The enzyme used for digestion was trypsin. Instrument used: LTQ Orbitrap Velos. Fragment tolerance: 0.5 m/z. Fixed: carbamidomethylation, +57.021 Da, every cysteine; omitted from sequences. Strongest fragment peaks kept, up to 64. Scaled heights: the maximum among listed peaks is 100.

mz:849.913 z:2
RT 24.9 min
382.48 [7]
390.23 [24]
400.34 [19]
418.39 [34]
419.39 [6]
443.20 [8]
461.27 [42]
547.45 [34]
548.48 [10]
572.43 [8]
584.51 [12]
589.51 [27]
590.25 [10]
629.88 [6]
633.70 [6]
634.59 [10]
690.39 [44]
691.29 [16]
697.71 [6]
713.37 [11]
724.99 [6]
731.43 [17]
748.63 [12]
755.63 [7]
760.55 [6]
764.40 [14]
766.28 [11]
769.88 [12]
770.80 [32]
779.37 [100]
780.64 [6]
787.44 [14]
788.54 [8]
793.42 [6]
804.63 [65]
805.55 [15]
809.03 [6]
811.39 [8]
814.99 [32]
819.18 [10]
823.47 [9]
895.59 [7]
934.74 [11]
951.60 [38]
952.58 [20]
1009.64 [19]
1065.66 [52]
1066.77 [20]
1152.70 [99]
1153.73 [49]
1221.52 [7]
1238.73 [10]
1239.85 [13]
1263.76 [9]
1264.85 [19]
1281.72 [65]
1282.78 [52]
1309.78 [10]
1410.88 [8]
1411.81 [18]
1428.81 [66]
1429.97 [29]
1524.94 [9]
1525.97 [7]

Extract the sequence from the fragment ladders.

The precursor appears at m/z 849.913 with charge 2+; its neutral mass is 1697.811 Da.

From a start of water plus a proton (19.018), the y ions read from the C-terminal end:
y? 390.23: +371.21 = residues left unassigned
y? 461.27: +71.04 = A
y? 589.51: +128.24 = K/Q
y? 690.39: +100.88 = T
y? 804.63: +114.24 = N
y? 951.60: +146.97 = F
y? 1065.66: +114.06 = N
y? 1152.70: +87.04 = S
y? 1281.72: +129.02 = E
y? 1428.81: +147.09 = F
Difference between MH+ and the last y ion: 270.01 = maybe N + R; order not shown

b series, read from the N-terminus, beginning at a proton (1.007):
b? 418.39: +417.38 = residues left unassigned
b? 547.45: +129.06 = E
b? 634.59: +87.14 = S
b? 748.63: +114.04 = N
b? 895.59: +146.96 = F
b? 1009.64: +114.05 = N
b? 1238.73: +229.09 = maybe D + N, or K/Q + T; order not shown
b? 1309.78: +71.05 = A
b? 1524.94: +215.16 = maybe K/Q + S, or N + T; order not shown
From the last b ion to the whole peptide (MH+, less water): 155.87 = R

Together the steps give <270.01>FESNFNT(K/Q)A<215.16>R, with each open stretch written as its mass.

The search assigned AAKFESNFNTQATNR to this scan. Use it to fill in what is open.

AAK weighs 270.169, for the gap of 270.01.
TN weighs 215.091, for the gap of 215.16.
Whole peptide: calculated 1697.812 Da, measured 1697.811.

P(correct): 0.99
Peak labels: 390.23 y3; 400.34 b4-H2O; 418.39 b4; 419.39 b4 M+1; 461.27 y4; 547.45 b5; 548.48 b5 M+1; 572.43 y5-NH3; 589.51 y5; 634.59 b6; 690.39 y6; 691.29 y6 M+1; 731.43 b7-NH3; 748.63 b7; 779.37 y13(2+); 787.44 y7-NH3; 788.54 y7-NH3 M+1; 804.63 y7; 805.55 y7 M+1; 895.59 b8; 951.60 y8; 952.58 y8 M+1; 1009.64 b9; 1065.66 y9; 1066.77 y9 M+1; 1152.70 y10; 1153.73 y10 M+1; 1238.73 b11; 1263.76 y11-H2O; 1281.72 y11; 1282.78 y11 M+1; 1309.78 b12; 1411.81 y12-NH3; 1428.81 y12; 1429.97 y12 M+1; 1524.94 b14; 1525.97 b14 M+1